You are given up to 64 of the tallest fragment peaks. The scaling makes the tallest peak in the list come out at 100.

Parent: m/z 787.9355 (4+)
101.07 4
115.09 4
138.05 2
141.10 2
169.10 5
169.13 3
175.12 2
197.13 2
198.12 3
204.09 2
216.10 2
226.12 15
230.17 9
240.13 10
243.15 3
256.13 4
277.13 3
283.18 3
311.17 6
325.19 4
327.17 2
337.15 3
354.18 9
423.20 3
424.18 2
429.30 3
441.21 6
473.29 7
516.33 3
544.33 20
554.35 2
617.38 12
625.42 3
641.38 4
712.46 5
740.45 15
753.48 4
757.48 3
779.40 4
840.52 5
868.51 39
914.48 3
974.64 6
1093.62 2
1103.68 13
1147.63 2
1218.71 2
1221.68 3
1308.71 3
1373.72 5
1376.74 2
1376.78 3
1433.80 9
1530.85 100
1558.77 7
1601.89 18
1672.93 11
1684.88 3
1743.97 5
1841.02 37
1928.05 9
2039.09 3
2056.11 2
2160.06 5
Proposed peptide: DK[+229.1629]APVQPQQSPAAAPGGTDEK[+229.1629]PSGK[+229.1629]
Match probability: 0.98
Could also be: n/a
Precursor error: -0.1 ppm | Explained intensity: 86% | Bonds covered: 18 of 24 | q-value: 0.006 | From protein: 26S proteasome non-ATPase regulatory subunit 2 (PSMD2, Q13200) | Location: 7-31 | Species: Homo sapiens | Precursor neutral mass: 3147.713 Da | Residues the ladder does not order: D1-K2, P7-Q8, G17-T18, P22-K25
Ions assigned: 101.07 [immonium Q], 141.10 [int AP-CO], 169.10 [int AP], 169.13 [int PV-CO], 197.13 [int PV], 198.12 [int QP-CO], 216.10 [int QS], 226.12 [int QP], 230.17 [tag ion], 240.13 [int PAA], 311.17 [int PAAA], 325.19 [int PVQ], 327.17 [int SPAA], 354.18 [int QPQ], 429.30 [int K[+229.1629]A], 441.21 [int PQQS], 473.29 [b2], 516.33 [a3], 544.33 [b3], 617.38 [y4], 625.42 [int K[+229.1629]APV], 641.38 [b4], 712.46 [a5], 740.45 [b5], 840.52 [a6], 868.51 [b6], 974.64 [y5], 1093.62 [b8], 1103.68 [y6], 1218.71 [y7], 1221.68 [b9], 1308.71 [b10], 1376.78 [y9], 1433.80 [y10], 1530.85 [y11], 1601.89 [y12], 1672.93 [y13], 1743.97 [y14], 1841.02 [y15], 1928.05 [y16], 2039.09 [y17-NH3], 2056.11 [y17]

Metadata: The sample comes from Homo sapiens. Proteins were cut into peptides with trypsin. Instrument used: Q Exactive HF-X. Where isotope peaks gave a fragment's charge, it was converted to its singly charged m/z.